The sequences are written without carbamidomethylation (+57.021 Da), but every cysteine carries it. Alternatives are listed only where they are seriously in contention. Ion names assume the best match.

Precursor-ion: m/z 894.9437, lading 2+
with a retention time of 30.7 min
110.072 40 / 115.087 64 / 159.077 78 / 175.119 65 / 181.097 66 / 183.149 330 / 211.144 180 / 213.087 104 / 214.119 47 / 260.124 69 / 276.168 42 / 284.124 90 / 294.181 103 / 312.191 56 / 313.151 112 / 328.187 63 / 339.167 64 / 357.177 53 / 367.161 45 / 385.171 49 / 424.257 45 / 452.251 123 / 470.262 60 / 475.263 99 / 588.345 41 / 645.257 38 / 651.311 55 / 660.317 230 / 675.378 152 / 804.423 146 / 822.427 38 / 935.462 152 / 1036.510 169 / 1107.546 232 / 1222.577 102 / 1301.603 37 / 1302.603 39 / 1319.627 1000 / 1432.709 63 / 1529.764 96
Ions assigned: 175.12 -> y1 +R; 276.17 -> y2 +T; 475.26 -> y4 +AQ; 588.35 -> y5 +I; 675.38 -> y6 +S; 804.42 -> y7 +E; 935.46 -> y8 +M; 1036.51 -> y9 +T; 1107.55 -> y10 +A; 1222.58 -> y11 +D; 1319.63 -> y12 +P; 660.32 -> y12++; 1432.71 -> y13 +L; 1529.76 -> y14 +P; 159.08 -> b2 +TG; 260.12 -> b3 +T; 357.18 -> b4 +P; 470.26 -> b5 +L; 1302.60 -> y12-NH3; 651.31 -> y12-H2O++; 339.17 -> b4-H2O; 452.25 -> b5-H2O; 183.15 -> internal PL-CO; 211.14 -> internal PL; 213.09 -> internal PD; 284.12 -> internal PDA; 294.18 -> internal TPL-H2O; 312.19 -> internal TPL; 385.17 -> internal PDAT; 645.26 -> internal PDATME
Assignment: TGTPLPDATMESIAQTR (prob. 0.99)
Calculated mass: 1787.8724 Da; Precursor error: +0.3 ppm; Explained intensity: 88%; Backbone bonds with an ion: 14 of 16; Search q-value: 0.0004; Neutral mass: 1787.873 Da; Stretches of unproven order: T1-G2, A14-Q15

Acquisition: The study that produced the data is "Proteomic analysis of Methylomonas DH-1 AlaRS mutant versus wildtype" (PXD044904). Sampled organism(s): Methylomonas sp. Sample details: strain: DH-1; material: cells; medium: nitrate mineral salts medium with 20% methane. Enzyme used for proteolysis: trypsin. These are HCD spectra acquired on Q Exactive Plus.